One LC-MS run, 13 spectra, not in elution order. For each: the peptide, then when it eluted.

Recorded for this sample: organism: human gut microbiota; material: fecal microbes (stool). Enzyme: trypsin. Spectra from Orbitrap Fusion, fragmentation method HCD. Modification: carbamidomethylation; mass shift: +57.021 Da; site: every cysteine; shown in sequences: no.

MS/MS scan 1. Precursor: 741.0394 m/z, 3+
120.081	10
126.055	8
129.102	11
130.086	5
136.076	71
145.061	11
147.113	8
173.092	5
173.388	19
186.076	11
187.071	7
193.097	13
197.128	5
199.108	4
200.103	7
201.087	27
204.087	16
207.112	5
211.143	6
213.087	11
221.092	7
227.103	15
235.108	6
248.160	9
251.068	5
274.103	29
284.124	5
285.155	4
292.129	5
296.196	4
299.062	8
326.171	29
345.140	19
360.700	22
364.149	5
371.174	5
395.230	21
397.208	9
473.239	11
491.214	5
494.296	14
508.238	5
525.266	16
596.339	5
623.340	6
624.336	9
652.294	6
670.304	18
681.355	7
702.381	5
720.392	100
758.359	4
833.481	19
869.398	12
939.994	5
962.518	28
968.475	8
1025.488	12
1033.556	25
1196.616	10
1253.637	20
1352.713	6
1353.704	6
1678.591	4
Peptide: SGEAPDLAQVGYAELPEVFTK 99%
Peak assignments: immonium F (120.08), y1-18 (129.10), y1-17 (130.09), immonium Y (136.08), b2 (145.06), y1 (147.11), int. EA-28 (173.09), int. GE (187.07), int. GY-28 (193.10), int. PE-28 (199.11), int. AQ (200.10), int. EA (201.09), int. YA-28 (207.11), int. LP (211.14), int. PD (213.09), int. GY (221.09), int. PE (227.10), int. YA (235.11), y2 (248.16), b3 (274.10), int. APD (284.12), int. QVG (285.16), int. GYA (292.13), int. PDL (326.17), b4 (345.14), y6(2+) (360.70), int. YAE (364.15), y3 (395.23), int. APDL (397.21), int. PEVF (473.24), y4 (494.30), int. PDLAQ (525.27), y5 (623.34), int. PDLAQV (624.34), b7-18 (652.29), b7 (670.30), y6-18 (702.38), y6 (720.39), y7 (833.48), b9 (869.40), y8 (962.52), b10 (968.48), b11 (1025.49), y9 (1033.56), y10 (1196.62), y11 (1253.64), y12 (1352.71)
RT (min): 186.3

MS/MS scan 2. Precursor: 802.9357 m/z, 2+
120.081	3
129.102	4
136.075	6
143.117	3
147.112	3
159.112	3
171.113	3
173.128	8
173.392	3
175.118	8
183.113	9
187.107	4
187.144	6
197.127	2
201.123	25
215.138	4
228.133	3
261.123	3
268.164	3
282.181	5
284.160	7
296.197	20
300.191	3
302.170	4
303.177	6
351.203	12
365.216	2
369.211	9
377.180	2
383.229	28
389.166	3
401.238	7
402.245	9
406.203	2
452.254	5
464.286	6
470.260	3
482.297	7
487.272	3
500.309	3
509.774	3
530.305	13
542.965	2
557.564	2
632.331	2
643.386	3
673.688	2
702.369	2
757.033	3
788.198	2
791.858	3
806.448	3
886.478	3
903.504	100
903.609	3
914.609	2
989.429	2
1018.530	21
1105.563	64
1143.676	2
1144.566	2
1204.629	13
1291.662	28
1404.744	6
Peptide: VTISVSDPYIQVQR 99%
Peak assignments: immonium Y (136.08), int. SV-28 (159.11), a2 (173.13), y1 (175.12), b2-18 (183.11), int. SV (187.11), int. TI-28 (187.14), int. TI-18 (197.13), b2 (201.12), int. TI (215.14), int. QV (228.13), int. PY (261.12), int. ISV-18 (282.18), int. TIS-18 (284.16), b3-18 (296.20), int. ISV (300.19), int. TIS (302.17), y2 (303.18), b4-18 (383.23), int. SVSD (389.17), b4 (401.24), y3 (402.25), y7(2+) (452.25), b5-18 (482.30), b5 (500.31), y8(2+) (509.77), y4 (530.31), y5 (643.39), b7 (702.37), y6 (806.45), y7-17 (886.48), y7 (903.50), y8 (1018.53), y9 (1105.56), y10 (1204.63), y11 (1291.66), y12 (1404.74)
RT (min): 122.0

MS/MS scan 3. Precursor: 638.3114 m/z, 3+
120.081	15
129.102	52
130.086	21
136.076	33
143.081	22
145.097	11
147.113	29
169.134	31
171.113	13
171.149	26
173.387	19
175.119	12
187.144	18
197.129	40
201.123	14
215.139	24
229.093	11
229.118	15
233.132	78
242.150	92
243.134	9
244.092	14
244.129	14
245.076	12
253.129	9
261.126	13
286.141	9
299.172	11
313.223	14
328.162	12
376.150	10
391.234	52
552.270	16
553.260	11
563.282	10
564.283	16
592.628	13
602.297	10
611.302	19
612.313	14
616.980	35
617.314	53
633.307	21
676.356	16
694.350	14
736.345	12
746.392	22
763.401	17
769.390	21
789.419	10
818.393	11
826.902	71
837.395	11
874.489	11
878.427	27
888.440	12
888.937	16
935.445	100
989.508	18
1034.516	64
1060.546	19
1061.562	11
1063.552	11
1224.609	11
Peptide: M(+15.99)IDADKYADKIDELEK 99%
Peak assignments: y1-18 (129.10), y1-17 (130.09), immonium Y (136.08), y1 (147.11), b2-64 (197.13), a2 (233.13), b2 (261.13), b3 (376.15), y10(2+) (612.31), precursor-64(3+) (616.98), precursor-64(3+) M+1 (617.31), y5 (633.31), y11(2+) (676.36), y6 (746.39), y13(2+) (769.39), y14-17(2+) (818.39), y14(2+) (826.90), y7 (874.49), y8 (989.51), y9 (1060.55)
Apparently also in the isolation window: AAVVGDTVGDPFK, charge 2, m/z 638.33; its peaks: b2 (143.08), b3 (242.15), y3 (391.23), y5 (563.28), y7 (763.40), y8 (878.43), y9 (935.45), y10 (1034.52)
RT (min): 94.8

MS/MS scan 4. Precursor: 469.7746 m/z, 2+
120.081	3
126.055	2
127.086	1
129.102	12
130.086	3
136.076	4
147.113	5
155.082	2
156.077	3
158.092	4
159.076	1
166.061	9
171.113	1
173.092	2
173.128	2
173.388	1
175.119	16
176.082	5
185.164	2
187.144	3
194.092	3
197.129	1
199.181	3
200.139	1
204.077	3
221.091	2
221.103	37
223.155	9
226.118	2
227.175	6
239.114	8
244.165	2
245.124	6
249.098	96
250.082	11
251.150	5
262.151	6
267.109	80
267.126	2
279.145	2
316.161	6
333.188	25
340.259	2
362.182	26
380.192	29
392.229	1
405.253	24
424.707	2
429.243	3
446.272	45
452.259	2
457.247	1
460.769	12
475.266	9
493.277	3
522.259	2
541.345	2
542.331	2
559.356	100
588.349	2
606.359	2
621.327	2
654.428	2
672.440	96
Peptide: EHILLASR 99%
Peak assignments: y1-17 (158.09), int. AS (159.08), y1 (175.12), int. IL-28 (199.18), int. HI-28 (223.16), int. IL (227.18), a2 (239.11), y2-17 (245.12), b2-18 (249.10), int. HI (251.15), y2 (262.15), b2 (267.11), y3-17 (316.16), y3 (333.19), int. ILL (340.26), b3-18 (362.18), b3 (380.19), y7(2+) (405.25), y4-17 (429.24), y4 (446.27), precursor-18(2+) (460.77), b4-18 (475.27), b4 (493.28), y5-18 (541.35), y5-17 (542.33), y5 (559.36), b5-18 (588.35), b5 (606.36), y6-18 (654.43), y6 (672.44)
RT (min): 24.7

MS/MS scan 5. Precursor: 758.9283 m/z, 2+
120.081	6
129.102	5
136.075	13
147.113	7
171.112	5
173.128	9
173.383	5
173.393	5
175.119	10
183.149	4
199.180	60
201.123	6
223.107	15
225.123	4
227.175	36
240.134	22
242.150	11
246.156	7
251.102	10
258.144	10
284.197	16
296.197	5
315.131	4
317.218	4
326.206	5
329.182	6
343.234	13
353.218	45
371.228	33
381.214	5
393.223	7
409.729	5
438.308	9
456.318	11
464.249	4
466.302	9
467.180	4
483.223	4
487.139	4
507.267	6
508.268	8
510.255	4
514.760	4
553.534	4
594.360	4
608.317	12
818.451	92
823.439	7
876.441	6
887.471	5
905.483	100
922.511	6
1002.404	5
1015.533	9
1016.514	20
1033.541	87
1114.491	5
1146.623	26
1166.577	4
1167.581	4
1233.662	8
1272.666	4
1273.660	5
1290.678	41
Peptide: LLGSLQSPITNFAR 99%
Peak assignments: immonium F (120.08), int. LG (171.11), int. SL-28 (173.13), y1 (175.12), a2 (199.18), int. SL (201.12), b2 (227.18), int. LGS-18 (240.13), int. LQ (242.15), y2 (246.16), int. LGS (258.14), b3 (284.20), int. SLQ (329.18), a4 (343.23), b4-18 (353.22), b4 (371.23), y3 (393.22), y7(2+) (409.73), b5-18 (466.30), y4 (507.27), y9-18(2+) (508.27), b6-18 (594.36), y5 (608.32), y7 (818.45), y8-18 (887.47), y8 (905.48), y9-18 (1015.53), y9-17 (1016.51), y9 (1033.54), y10 (1146.62), y11 (1233.66), y12-18 (1272.67), y12-17 (1273.66), y12 (1290.68)
RT (min): 140.4

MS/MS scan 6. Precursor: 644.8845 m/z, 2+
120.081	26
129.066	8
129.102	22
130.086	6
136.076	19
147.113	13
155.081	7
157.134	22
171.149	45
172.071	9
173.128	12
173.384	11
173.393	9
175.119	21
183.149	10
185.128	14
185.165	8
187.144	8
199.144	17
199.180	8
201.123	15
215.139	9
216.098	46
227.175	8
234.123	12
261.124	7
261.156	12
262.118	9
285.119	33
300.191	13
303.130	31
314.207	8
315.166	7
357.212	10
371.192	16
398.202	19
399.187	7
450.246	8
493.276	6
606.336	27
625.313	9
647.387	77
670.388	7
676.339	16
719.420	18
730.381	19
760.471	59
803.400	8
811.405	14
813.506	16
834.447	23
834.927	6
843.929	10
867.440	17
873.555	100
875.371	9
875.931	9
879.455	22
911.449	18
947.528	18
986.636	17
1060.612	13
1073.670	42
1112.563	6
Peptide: TNSILLPYVIR 99%
Peak assignments: immonium Y (136.08), int. SI-28 (173.13), y1 (175.12), int. IL-28 (199.18), int. SI (201.12), b2 (216.10), int. IL (227.18), int. PY (261.12), b3-18 (285.12), b3 (303.13), int. SIL (314.21), int. NSI (315.17), b4-18 (398.20), b4-17 (399.19), y5 (647.39), y6 (760.47), y7 (873.56), y8 (986.64), y9 (1073.67)
Apparently also in the isolation window: IAEYM(+15.99)NHLIDIGVAGFR, charge 3, m/z 645.66; its peaks: b2 (185.13), y4 (450.25), y6 (606.34), y7 (719.42), y8 (834.45), b7 (875.37), y9 (947.53), y10 (1060.61)
RT (min): 143.7

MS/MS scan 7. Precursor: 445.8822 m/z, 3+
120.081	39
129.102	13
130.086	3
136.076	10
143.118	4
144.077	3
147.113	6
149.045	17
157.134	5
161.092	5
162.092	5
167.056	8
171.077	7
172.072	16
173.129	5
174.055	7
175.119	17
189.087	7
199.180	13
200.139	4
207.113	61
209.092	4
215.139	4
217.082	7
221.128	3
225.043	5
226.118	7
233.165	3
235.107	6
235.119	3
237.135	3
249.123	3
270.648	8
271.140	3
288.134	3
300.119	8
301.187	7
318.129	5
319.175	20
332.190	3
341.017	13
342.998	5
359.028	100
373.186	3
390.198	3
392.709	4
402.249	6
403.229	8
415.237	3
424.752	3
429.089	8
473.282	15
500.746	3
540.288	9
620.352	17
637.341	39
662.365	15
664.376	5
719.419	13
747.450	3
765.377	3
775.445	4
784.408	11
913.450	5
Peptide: SFTSEFPHVER 99%
Peak assignments: immonium F (120.08), y1 (175.12), a2 (207.11), b2 (235.11), y4(2+) (270.65), int. TSE-18 (300.12), int. TSE (318.13), y5(2+) (319.18), y6(2+) (392.71), y3 (403.23), y8(2+) (500.75), y4 (540.29), y5 (637.34), y6 (784.41), y7 (913.45)
RT (min): 77.2

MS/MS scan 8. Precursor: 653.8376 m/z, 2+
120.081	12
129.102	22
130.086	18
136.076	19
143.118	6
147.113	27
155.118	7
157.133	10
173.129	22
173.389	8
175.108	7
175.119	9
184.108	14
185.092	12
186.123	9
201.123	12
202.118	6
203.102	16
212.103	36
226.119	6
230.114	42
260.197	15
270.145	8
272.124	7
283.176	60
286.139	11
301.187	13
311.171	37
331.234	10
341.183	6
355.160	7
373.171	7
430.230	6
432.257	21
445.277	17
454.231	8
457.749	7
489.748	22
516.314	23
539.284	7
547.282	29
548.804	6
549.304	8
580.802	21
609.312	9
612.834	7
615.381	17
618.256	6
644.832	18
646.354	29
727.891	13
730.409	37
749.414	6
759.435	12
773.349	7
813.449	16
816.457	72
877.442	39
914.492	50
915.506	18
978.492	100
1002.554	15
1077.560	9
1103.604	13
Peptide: AGTVTM(+15.99)DVANAIK 99%
Peak assignments: y1-18 (129.10), y1-17 (130.09), y1 (147.11), int. TV-28 (173.13), int. TV (201.12), a3 (202.12), b3-18 (212.10), b3 (230.11), y2 (260.20), int. DVA (286.14), b4-18 (311.17), y3 (331.23), b5 (430.23), y4 (445.28), y9-64(2+) (457.75), y9(2+) (489.75), y5 (516.31), y10(2+) (539.28), y11-18(2+) (580.80), y12-18(2+) (609.31), y6 (615.38), precursor-18(2+) (644.83), y7 (730.41), b8-18 (773.35), y8-64 (813.45), y8 (877.44), y9-64 (914.49), y9 (978.49), y10 (1077.56)
RT (min): 73.6

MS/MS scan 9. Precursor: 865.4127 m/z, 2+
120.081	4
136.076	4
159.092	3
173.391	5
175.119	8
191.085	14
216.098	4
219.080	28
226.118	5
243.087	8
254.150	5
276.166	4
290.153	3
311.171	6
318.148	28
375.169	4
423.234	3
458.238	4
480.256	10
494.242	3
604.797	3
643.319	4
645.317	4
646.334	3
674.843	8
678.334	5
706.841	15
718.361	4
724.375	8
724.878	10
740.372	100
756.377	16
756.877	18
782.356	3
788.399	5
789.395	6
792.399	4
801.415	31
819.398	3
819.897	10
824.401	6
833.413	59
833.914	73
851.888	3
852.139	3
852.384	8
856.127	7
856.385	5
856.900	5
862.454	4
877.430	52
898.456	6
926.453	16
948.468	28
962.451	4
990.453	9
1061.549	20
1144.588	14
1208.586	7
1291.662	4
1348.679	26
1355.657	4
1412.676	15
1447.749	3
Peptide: M(+15.99)AVGFM(+15.99)LAHPYGFTR 99%
Peak assignments: immonium F (120.08), immonium Y (136.08), y1 (175.12), a2 (191.09), b2 (219.08), b3-64 (254.15), y2 (276.17), a3 (290.15), b4-64 (311.17), b3 (318.15), b4 (375.17), y3 (423.23), b5-64 (458.24), y4 (480.26), y10(2+) (604.80), y5 (643.32), y11-64(2+) (646.33), y12-64(2+) (674.84), y11(2+) (678.33), y12(2+) (706.84), b7-64 (718.36), y13-64(2+) (724.38), y13-64(2+) M+1 (724.88), y6 (740.37), y13(2+) (756.38), y13(2+) M+1 (756.88), b7 (782.36), b8-64 (789.40), precursor-64(2+) (833.41), precursor-64(2+) M+1 (833.91), precursor-17(2+) (856.90), y7 (877.43), b9-64 (926.45), y8 (948.47), a9 (962.45), b9 (990.45), y9 (1061.55), y10-64 (1144.59), y10 (1208.59), y11-64 (1291.66), y12-64 (1348.68), y11 (1355.66), y12 (1412.68), y13-64 (1447.75)
RT (min): 110.9

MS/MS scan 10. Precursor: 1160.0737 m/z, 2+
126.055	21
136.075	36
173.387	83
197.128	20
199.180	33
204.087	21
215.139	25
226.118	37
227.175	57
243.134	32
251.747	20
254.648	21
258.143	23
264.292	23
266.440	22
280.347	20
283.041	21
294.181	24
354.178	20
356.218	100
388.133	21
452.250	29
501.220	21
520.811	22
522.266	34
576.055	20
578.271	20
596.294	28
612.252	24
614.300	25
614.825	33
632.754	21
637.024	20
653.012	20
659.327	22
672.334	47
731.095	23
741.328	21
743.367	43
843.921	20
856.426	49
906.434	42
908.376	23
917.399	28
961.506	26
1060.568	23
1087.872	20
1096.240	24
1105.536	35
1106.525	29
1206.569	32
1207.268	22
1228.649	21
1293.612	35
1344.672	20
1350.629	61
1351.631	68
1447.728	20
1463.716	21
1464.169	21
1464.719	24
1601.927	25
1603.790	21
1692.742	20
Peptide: LLEIEEELGSTAQYAGYSAFK 99%
Peak assignments: immonium Y (136.08), a2 (199.18), b2 (227.18), int. LGS (258.14), y2 (294.18), b3 (356.22), int. EEE (388.13), y4 (452.25), int. EIEE (501.22), y6 (672.33), y7 (743.37), b7 (856.43), y8 (906.43), y10 (1105.54), y11 (1206.57), y12 (1293.61), y13 (1350.63), y13 M+1 (1351.63), y14 (1463.72), y14 M+1 (1464.72)
RT (min): 191.5

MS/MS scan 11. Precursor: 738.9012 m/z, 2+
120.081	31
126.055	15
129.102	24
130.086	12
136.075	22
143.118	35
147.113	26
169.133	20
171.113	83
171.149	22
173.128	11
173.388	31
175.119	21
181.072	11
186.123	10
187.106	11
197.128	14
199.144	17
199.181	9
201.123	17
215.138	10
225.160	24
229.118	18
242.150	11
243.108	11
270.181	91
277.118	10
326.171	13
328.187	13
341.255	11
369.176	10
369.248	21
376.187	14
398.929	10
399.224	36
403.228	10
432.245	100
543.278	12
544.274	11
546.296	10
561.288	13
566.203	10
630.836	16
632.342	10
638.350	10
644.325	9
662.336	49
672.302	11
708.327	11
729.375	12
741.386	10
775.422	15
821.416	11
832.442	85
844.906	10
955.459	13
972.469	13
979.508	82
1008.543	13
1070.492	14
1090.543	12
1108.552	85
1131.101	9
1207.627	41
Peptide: VAVVEFGITEPSTK 99%
Peak assignments: immonium F (120.08), y1-18 (129.10), y1-17 (130.09), a2 (143.12), y1 (147.11), b2 (171.11), int. VV-28 (171.15), int. IT-18 (197.13), int. VV (199.14), int. VE-28 (201.12), int. IT (215.14), int. VE (229.12), b3 (270.18), int. EF (277.12), int. VVE (328.19), a4 (341.26), b4 (369.25), int. VEF (376.19), int. AVVE (399.22), y4 (432.25), y5-18 (543.28), y5 (561.29), y6-18 (644.33), y6 (662.34), y7 (775.42), y8 (832.44), y9 (979.51), y10-18 (1090.54), y10 (1108.55), y11 (1207.63)
RT (min): 112.0

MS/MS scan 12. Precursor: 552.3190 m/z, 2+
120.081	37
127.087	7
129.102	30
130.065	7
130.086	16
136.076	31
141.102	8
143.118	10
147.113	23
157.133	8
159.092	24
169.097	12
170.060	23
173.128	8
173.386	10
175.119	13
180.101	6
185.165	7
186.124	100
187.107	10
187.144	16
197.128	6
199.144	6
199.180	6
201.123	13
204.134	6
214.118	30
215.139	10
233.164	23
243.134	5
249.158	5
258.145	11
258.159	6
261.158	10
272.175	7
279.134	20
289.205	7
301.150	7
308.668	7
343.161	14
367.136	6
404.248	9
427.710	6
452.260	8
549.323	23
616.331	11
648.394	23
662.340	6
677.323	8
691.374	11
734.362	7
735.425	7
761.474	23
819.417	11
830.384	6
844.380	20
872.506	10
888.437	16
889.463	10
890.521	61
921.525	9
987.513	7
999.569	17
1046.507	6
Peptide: NVELVTSTLK 99%
Peak assignments: y1-18 (129.10), y1-17 (130.09), y1 (147.11), a2 (186.12), b2 (214.12), b3 (343.16), y5 (549.32), y6 (648.39), y7 (761.47), y8-18 (872.51), y8 (890.52)
RT (min): 68.9

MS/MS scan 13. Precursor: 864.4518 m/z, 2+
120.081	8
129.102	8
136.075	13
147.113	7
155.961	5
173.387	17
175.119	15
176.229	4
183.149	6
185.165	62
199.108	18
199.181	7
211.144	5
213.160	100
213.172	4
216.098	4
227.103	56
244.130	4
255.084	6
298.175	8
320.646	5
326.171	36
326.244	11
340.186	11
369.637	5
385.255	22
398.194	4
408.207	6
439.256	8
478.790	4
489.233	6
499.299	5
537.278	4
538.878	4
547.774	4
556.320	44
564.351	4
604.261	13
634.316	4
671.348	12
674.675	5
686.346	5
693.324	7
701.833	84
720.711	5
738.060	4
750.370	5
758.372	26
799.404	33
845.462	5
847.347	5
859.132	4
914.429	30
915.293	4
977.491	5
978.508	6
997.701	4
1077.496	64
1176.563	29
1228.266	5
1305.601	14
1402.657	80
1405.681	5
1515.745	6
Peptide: LVLPEVYDQDGNPLR 99%
Peak assignments: immonium Y (136.08), y1 (175.12), int. LP-28 (183.15), a2 (185.17), int. PE-28 (199.11), int. LP (211.14), b2 (213.16), int. PE (227.10), int. PEV (326.17), b3 (326.24), int. LPE (340.19), y3 (385.26), int. VLPE (439.26), int. PEVY (489.23), y4 (499.30), y5 (556.32), int. PEVYD (604.26), y6 (671.35), y12-17(2+) (693.32), y12(2+) (701.83), y13(2+) (758.37), y7 (799.40), y8 (914.43), y9 (1077.50), y10 (1176.56), y11 (1305.60), y12 (1402.66), y13 (1515.75)
RT (min): 143.8